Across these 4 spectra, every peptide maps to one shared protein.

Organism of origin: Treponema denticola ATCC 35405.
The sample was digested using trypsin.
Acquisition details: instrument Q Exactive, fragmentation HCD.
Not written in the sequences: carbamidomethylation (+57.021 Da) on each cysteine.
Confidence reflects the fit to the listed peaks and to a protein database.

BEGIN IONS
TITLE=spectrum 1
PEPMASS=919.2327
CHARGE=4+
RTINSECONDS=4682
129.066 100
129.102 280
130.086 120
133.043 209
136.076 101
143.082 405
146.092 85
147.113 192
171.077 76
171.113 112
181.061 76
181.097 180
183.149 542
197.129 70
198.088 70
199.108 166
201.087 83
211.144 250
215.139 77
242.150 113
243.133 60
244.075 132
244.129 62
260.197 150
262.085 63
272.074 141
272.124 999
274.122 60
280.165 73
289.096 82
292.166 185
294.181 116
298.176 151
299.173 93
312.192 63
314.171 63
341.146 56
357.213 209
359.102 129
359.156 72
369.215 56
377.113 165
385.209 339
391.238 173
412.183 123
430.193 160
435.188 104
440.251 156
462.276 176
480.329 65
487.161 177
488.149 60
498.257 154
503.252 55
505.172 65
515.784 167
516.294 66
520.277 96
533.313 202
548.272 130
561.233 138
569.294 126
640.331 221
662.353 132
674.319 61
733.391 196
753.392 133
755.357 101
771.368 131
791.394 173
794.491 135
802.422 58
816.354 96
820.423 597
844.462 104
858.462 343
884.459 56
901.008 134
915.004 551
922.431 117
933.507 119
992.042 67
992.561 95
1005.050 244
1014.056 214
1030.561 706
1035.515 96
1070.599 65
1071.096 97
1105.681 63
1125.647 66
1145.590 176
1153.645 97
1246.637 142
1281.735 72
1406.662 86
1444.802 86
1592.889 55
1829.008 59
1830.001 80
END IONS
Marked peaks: 147.113 y1 +K | 260.197 y2 +I | 391.238 y3 +M | 462.276 y4 +A | 533.313 y5 +A | 662.353 y6 +E | 733.391 y7 +A | 820.423 y8 +S | 933.507 y9 +I | 1030.561 y10 +P | 515.784 y10²⁺ | 1145.590 y11 +D | 1246.637 y12 +T | 1406.662 y13 +C | 143.082 b2 +AA | 272.124 b3 +E | 385.209 b4 +I | 548.272 b5 +Y | 791.394 b7 +KD | 922.431 b8 +M | 1035.515 b9 +I | 753.392 b13²⁺ | 858.462 b15²⁺ +PI | 1829.008 b16 +I | 915.004 b16²⁺ | 1014.056 b18²⁺ +PT | 1070.599 b19²⁺ +I | 129.102 y1-H2O | 130.086 y1-NH3 | 1005.050 b18-H2O²⁺ | 244.129 a3 | 357.213 a4 | 520.277 a5 | 171.113 internal PT-CO | 181.097 internal PT-H2O | 183.149 internal PI-CO | 197.129 internal TI-H2O | 199.108 internal PT | 201.087 internal AE | 211.144 internal PI | 215.139 internal TI | 242.150 internal IQ | 243.133 internal EI | 244.075 internal CT-H2O | 262.085 internal CT | 274.122 internal AAM | 280.165 internal PIS-H2O | 289.096 internal QC | 292.166 internal YK | 294.181 internal IPT-H2O | 298.176 internal PIS | 312.192 internal IPT | 314.171 internal AEI | 359.102 internal CTD-H2O | 359.156 internal SAEA | 369.215 internal PISA | 377.113 internal CTD | 440.251 internal PTIQ | 480.329 internal RPII | 498.257 internal PISAE | 505.172 internal QCTD | 569.294 internal PISAEA | 133.043 Imm-C(cam) | 136.076 Imm-Y | 1071.096 b19²⁺ 13C | 1830.001 b16 13C
Possible sequences:
1. AAEIYKDMISQVRPIIPTIQCTDPISAEAAMIK - high, 99%

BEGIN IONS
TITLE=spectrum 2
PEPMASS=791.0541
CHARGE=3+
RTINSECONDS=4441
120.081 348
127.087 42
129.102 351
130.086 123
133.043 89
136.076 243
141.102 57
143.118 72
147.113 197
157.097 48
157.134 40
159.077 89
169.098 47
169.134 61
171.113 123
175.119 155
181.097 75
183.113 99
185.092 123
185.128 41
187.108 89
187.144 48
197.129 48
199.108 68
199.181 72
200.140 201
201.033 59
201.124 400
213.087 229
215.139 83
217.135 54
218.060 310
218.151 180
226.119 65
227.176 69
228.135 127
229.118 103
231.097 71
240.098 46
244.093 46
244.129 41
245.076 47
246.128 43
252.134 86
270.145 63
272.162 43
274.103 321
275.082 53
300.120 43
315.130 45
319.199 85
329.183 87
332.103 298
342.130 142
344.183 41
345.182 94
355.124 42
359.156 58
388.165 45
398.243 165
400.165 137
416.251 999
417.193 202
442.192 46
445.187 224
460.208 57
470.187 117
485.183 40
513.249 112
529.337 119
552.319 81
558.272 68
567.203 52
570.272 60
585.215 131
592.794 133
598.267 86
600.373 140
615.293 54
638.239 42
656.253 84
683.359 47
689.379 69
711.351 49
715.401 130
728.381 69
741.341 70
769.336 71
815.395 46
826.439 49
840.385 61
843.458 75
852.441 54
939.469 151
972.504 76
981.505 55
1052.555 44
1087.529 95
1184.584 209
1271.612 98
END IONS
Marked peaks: 147.113 y1 +K | 218.151 y2 +A | 319.199 y3 +T | 416.251 y4 +P | 529.337 y5 +L | 600.373 y6 +A | 715.401 y7 +D | 843.458 y8 +Q | 972.504 y9 +E | 1087.529 y10 +D | 1184.584 y11 +P | 592.794 y11²⁺ | 1271.612 y12 +S | 218.060 b2 +GC | 332.103 b3 +N | 445.187 b4 +I | 558.272 b5 +I | 615.293 b6 +G | 728.381 b7 +I | 129.102 y1-H2O | 130.086 y1-NH3 | 200.140 y2-H2O | 201.124 y2-NH3 | 398.243 y4-H2O | 826.439 y8-NH3 | 598.267 b6-NH3 | 711.351 b7-NH3 | 417.193 a4 | 252.134 internal PTA-H2O | 270.145 internal PTA | 272.162 internal GIT | 274.103 internal TGD | 300.120 internal SPD | 315.130 internal QDA | 329.183 internal GITG | 342.130 internal PDE | 359.156 internal GDVS | 388.165 internal CNI | 470.187 internal PDEQ | 585.215 internal PDEQD | 656.253 internal PDEQDA | 133.043 Imm-C(cam)
Possible sequences:
1. GCNIIGITGDVSPDEQDALPTAK - high, 99%

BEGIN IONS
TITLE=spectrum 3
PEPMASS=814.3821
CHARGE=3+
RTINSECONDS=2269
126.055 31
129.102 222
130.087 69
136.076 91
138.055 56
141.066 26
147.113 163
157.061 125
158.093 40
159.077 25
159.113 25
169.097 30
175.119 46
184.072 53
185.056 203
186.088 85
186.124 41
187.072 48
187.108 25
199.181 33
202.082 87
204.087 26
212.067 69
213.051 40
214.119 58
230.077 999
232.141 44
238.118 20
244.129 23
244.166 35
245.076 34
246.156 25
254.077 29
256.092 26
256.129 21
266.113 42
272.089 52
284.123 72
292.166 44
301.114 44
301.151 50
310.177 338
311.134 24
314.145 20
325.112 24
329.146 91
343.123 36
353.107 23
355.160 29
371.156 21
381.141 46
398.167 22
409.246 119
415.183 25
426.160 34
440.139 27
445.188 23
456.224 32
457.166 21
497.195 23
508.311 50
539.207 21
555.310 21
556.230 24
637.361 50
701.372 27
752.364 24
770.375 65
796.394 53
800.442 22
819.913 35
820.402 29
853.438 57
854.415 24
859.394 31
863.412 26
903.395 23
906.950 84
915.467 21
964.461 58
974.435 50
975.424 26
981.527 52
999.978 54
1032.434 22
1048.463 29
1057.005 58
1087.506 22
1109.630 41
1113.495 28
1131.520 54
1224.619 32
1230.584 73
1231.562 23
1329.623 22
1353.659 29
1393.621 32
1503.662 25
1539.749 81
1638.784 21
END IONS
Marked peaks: 147.113 y1 +K | 310.177 y2 +Y | 409.246 y3 +V | 508.311 y4 +V | 637.361 y5 +E | 853.438 y7 +TD | 981.527 y8 +K | 1109.630 y9 +K | 555.310 y9²⁺ | 1539.749 y13 | 770.375 y13²⁺ | 819.913 y14²⁺ +V | 906.950 y16²⁺ +SS | 964.461 y17²⁺ +D | 999.978 y18²⁺ +A | 1057.005 y19²⁺ +N | 230.077 b2 +DN | 329.146 b3 +V | 129.102 y1-H2O | 130.087 y1-NH3 | 292.166 y2-H2O | 854.415 y15-H2O²⁺ | 212.067 b2-H2O | 213.051 b2-NH3 | 311.134 b3-H2O | 426.160 b4-NH3 | 497.195 b5-NH3 | 202.082 a2 | 301.151 a3 | 158.093 internal NA-CO | 159.077 internal AD-CO | 159.113 internal SV-CO | 169.097 internal SV-H2O | 186.088 internal NA | 186.124 internal NV-CO | 187.072 internal AD | 187.108 internal SV | 214.119 internal NV | 244.129 internal DK | 245.076 internal ED | 301.114 internal NAD | 415.183 internal VGEE | 136.076 Imm-Y
Possible sequences:
1. DNVNADSSVGEEDKKTDEVVYK - high, 99%

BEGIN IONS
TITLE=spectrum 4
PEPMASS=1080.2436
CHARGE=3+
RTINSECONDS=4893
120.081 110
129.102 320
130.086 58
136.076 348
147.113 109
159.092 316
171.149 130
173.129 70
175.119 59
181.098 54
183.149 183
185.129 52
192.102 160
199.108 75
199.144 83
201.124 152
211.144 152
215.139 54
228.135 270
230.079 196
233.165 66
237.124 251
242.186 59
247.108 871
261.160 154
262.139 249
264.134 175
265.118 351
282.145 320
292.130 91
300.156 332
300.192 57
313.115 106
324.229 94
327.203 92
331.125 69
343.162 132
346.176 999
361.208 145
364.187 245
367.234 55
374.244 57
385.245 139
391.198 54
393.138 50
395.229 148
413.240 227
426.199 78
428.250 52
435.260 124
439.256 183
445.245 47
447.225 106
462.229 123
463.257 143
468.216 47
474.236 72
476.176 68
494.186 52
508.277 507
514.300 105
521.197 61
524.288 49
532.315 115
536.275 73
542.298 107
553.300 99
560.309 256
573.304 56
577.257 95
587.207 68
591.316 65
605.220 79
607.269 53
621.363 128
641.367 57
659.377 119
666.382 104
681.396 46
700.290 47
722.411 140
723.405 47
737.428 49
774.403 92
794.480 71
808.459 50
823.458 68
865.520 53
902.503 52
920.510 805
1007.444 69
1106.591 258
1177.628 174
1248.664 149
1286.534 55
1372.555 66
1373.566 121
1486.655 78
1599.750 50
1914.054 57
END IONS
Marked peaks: 147.113 y1 +K | 262.139 y2 +D | 361.208 y3 +V | 508.277 y4 +F | 621.363 y5 +I | 722.411 y6 +T | 823.458 y7 +T | 920.510 y8 +P | 1106.591 y9 +W | 1177.628 y10 +A | 1248.664 y11 +A | 1914.054 y17 | 265.118 b2 +YT | 364.187 b3 +V | 463.257 b4 +V | 591.316 b5 +Q | 129.102 y1-H2O | 130.086 y1-NH3 | 902.503 y8-H2O | 247.108 b2-H2O | 346.176 b3-H2O | 445.245 b4-H2O | 573.304 b5-H2O | 237.124 a2 | 435.260 a4 | 171.149 internal VV-CO | 173.129 internal TV-CO | 181.098 internal PT-H2O | 183.149 internal PI-CO | 185.129 internal LA | 199.108 internal PT | 199.144 internal VV | 201.124 internal TV | 211.144 internal PI | 215.139 internal TL | 228.135 internal VQ | 230.079 internal ND | 233.165 internal IF-CO | 242.186 internal LK | 261.160 internal IF | 264.134 internal QY-CO | 282.145 internal PTT-H2O | 292.130 internal QY | 300.156 internal PTT | 300.192 internal TVV | 313.115 internal NDT-H2O | 324.229 internal PIL | 327.203 internal VVQ | 331.125 internal NDT | 343.162 internal LDN | 391.198 internal VQY | 393.138 internal YND | 413.240 internal PTTI | 428.250 internal TVVQ | 439.256 internal PILD | 494.186 internal YNDT | 521.197 internal QYND | 553.300 internal PILDN | 560.309 internal PTTIF | 659.377 internal PTTIFV | 666.382 internal PILDNL | 120.081 Imm-F | 136.076 Imm-Y | 159.092 Imm-W
Possible sequences:
1. YTVVQYNDTLKPILDNLAAWPTTIFVDK - high, 99%

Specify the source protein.
Conserved domain protein (TDE_2369, Q73K53).

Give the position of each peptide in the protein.
DNVNADSSVGEEDKKTDEVVYK (64-85), AAEIYKDMISQVRPIIPTIQCTDPISAEAAMIK (181-213), GCNIIGITGDVSPDEQDALPTAK (271-293), YTVVQYNDTLKPILDNLAAWPTTIFVDK (303-330).

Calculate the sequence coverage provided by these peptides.
Coverage 29% (106/365 residues).